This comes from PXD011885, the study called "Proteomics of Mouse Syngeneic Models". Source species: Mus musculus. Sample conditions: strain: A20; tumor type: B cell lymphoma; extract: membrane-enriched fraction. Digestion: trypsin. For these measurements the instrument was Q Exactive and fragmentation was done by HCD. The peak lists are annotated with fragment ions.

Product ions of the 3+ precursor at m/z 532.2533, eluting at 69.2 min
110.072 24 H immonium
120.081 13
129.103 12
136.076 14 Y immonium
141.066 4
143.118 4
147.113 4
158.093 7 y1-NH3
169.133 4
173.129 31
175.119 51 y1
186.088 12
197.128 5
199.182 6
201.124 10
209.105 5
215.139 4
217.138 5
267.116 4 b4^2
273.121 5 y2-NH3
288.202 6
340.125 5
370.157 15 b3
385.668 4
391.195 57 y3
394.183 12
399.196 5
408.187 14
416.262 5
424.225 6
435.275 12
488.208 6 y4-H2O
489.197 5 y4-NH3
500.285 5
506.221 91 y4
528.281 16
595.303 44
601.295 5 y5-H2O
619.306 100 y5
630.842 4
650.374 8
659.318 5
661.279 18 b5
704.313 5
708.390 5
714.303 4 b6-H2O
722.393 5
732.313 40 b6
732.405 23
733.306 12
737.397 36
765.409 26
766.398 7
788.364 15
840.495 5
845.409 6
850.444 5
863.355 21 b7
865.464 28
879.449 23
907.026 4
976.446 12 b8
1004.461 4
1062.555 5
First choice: MTHYQAMLLDTDR, 50%; alternatively MTHYQAMLIDTDR, 50%
The I/L forms fit the peaks equally well.
Precursor neutral mass: 1593.738 Da